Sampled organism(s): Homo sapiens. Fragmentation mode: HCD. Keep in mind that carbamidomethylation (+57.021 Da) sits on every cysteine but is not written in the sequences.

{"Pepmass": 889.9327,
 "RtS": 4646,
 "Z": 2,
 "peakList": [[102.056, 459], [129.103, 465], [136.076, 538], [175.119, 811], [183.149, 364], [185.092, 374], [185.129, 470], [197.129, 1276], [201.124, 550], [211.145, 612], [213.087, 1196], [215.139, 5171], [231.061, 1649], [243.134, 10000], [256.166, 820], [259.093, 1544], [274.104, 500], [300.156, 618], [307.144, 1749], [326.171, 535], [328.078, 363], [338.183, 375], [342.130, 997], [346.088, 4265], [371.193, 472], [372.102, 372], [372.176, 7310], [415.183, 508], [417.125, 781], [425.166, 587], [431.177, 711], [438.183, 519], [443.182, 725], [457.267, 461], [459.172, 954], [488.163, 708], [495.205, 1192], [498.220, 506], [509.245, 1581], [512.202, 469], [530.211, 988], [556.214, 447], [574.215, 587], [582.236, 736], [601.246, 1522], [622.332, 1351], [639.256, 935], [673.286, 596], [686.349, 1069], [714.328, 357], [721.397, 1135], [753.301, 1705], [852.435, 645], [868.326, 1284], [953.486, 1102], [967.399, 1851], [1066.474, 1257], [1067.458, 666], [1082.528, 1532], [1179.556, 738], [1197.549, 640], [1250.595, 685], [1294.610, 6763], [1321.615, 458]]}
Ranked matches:
#1 IEEIPDETMVIGNYR - 0.99
PTMs: none; Monoisotopic mass: 1777.8557 Da; Cleavages seen: 12 of 14; Residues the ladder does not order: I1-E2, G12-N13
What each peak is:
* 102.056 = imm. E
* 136.076 = imm. Y
* 175.119 = y_1+
* 183.149 = internal-IP-CO
* 185.092 = internal-PD-CO
* 211.145 = internal-IP
* 213.087 = internal-PD
* 215.139 = a_2+
* 243.134 = b_2+
* 259.093 = internal-EE
* 326.171 = internal-IPD
* 338.183 = y_2+
* 342.130 = internal-PDE
* 372.176 = b_3+
* 509.245 = y_4+
* 574.215 = internal-PDETM
* 622.332 = y_5+
* 673.286 = internal-PDETMV
* 721.397 = y_6+
* 852.435 = y_7+
* 953.486 = y_8+
* 1082.528 = y_9+
* 1179.556 = y_10-H2O+
* 1197.549 = y_10+
* 1294.610 = y_11+